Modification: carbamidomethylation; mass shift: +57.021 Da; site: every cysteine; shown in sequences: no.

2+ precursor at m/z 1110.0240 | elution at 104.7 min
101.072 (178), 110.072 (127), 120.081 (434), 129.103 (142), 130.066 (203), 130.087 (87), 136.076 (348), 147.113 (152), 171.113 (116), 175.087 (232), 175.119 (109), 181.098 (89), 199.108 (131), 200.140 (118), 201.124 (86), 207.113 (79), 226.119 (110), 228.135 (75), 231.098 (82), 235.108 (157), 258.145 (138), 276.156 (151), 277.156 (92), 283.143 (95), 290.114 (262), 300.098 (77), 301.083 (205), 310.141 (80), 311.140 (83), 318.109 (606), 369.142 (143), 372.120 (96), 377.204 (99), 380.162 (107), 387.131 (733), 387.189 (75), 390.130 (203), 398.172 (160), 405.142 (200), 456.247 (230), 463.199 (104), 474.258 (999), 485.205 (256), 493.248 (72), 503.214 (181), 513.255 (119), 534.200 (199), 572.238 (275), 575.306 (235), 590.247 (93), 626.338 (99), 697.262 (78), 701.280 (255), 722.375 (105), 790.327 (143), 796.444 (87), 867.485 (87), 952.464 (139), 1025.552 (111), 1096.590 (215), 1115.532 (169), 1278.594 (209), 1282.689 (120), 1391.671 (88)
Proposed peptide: DW(ox)SFYLLYYTEFTPTEK
Posterior probability: 40%
Neutral mass: 2218.033 Da
Peak annotations: 120.081 = imm F, 129.103 = y1-H2O, 130.087 = y1-NH3, 136.076 = imm Y, 147.113 = y1, 171.113 = internal TP-CO, 181.098 = internal TP-H2O, 199.108 = internal TP, 207.113 = internal SF-CO, 231.098 = internal TE, 235.108 = internal SF, 258.145 = y2-H2O, 276.156 = y2, 277.156 = internal YL, 283.143 = internal FY-CO, 290.114 = a2, 300.098 = b2-H2O, 311.140 = internal FY, 318.109 = b2, 377.204 = y3, 380.162 = internal SFY-H2O, 387.131 = b3-H2O, 398.172 = internal SFY, 405.142 = b3, 456.247 = y4-H2O, 474.258 = y4, 534.200 = b4-H2O, 575.306 = y5, 697.262 = b5-H2O, 722.375 = y6, 952.464 = y8, 1115.532 = y9, 1278.594 = y10, 1391.671 = y11

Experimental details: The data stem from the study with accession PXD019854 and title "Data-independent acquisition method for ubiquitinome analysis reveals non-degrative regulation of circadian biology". The specimen is from Homo sapiens. Recorded for this sample: strain: U2OS; material: cells; treatment: MG132 (proteasome inhibitor); dose: 10 µM; time: 4 h; medium: DMEM with 10% fetal bovine serum; extract: diGly (K-ε-GG) antibody enrichment; fraction: pool P1. Cleaved with trypsin. Instrument used: Q Exactive. Fragmentation used: HCD.